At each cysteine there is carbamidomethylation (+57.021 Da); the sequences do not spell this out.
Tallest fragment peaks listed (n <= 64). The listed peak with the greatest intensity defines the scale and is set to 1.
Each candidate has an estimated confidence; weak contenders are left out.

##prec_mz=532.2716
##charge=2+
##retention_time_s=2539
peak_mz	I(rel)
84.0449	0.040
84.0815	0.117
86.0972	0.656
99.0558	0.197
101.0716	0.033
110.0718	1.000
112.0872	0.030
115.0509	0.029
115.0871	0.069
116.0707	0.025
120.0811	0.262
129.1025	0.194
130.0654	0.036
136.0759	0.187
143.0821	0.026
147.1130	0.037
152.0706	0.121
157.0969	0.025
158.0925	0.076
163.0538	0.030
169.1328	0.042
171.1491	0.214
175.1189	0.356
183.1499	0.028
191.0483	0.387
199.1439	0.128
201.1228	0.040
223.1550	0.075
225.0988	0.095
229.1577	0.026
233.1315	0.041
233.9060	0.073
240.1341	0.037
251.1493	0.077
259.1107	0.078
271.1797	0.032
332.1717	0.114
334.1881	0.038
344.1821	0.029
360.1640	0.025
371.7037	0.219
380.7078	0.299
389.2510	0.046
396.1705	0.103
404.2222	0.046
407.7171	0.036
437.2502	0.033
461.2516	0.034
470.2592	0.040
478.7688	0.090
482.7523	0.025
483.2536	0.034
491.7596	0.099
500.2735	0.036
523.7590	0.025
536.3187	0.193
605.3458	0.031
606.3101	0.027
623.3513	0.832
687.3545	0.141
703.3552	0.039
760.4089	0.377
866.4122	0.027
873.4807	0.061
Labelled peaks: 175.12 y1 +R, 389.25 y3 +TL, 536.32 y4 +F, 623.35 y5 +S, 760.41 y6 +H, 380.71 y6²⁺, 437.25 y7²⁺ +L, 191.05 b1 +[+43.0058]-M[+15.9949], 158.09 y1-NH3, 271.18 y2-NH3, 605.35 y5-H2O, 371.70 y6-H2O²⁺, 240.13 b2-CH4SO, 163.05 a1, 500.27 prec-CH4SO²⁺, 523.76 prec-NH3²⁺, 223.16 int(LH-CO), 225.10 int(HS), 251.15 int(LH), 86.10 imm. L/I, 110.07 imm. H, 112.09 imm. R-NH3, 120.08 imm. F
Ranking:
1) [+43.0058]-M[+15.9949]LHSFTLR (prob. 99%)
PTMs: carbamylation on the N-terminus and oxidation on M1
Precursor mass error: +0.6 ppm
Cleavages seen: 6 of 7
Protein match: Pre-mRNA-processing factor 19 (PRPF19, Q9UMS4)
Protein's organism: Homo sapiens
Observed mass: 1062.529 Da
Residues whose order the peaks leave open: T6-L7

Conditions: The sample derives from Homo sapiens. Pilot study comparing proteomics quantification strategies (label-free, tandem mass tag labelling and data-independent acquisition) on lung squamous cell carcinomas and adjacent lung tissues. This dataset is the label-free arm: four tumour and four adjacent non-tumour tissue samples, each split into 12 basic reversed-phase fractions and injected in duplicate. Sample details: material: lung tissue; clinical group: lung squamous cell carcinoma tumor; method: label-free LC-MS/MS, Q Exactive, basic reversed-phase fractionation; fraction: bRPLC fraction 10. The peptide ions were fragmented by HCD.